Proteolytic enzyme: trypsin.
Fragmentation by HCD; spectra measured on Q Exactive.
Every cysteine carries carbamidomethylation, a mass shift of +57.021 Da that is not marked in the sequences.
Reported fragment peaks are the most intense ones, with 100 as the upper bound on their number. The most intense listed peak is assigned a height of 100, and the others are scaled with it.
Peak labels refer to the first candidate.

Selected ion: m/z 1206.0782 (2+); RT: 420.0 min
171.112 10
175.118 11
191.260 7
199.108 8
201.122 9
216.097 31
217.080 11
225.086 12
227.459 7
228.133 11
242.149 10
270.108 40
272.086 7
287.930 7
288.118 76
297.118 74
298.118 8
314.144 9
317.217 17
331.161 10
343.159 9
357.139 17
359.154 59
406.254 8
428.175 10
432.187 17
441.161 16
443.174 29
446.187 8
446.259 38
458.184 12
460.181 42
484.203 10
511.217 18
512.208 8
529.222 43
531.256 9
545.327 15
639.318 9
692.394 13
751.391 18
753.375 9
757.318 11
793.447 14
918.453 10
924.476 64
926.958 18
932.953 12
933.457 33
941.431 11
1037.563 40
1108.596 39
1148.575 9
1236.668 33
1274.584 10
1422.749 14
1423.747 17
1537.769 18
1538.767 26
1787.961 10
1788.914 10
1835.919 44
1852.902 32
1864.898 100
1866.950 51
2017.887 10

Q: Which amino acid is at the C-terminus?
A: That is lysine (K).

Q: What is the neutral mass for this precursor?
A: With 1.00728 as the proton mass, (m/z − 1.00728) × 2 = 2410.142 Da.

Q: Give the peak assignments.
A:
y(3) 317.217
y(4) 446.259
y(5) 545.327
y(6) 692.394
y(7) 793.447
y(8) 924.476
y(9) 1037.563
y(10) 1108.596
y(11) 1236.668
y(12) 1422.749
y(13) 1537.769
y(16) 1864.898
y(16)(2+) 932.953
b(3) 288.118
b(4) 359.154
b(5) 446.187
b(3)-H2O 270.108
b(5)-H2O 428.175
b(6)-H2O 529.222
a(4) 331.161
int(AV) 171.112
int(TP) 199.108
int(TD) 217.080
int(PTED) 443.174
y(12)+i 1423.747
y(13)+i 1538.767

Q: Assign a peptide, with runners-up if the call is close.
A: ATDASTPTEDWQAIMTFVEAVK, very strong, 99%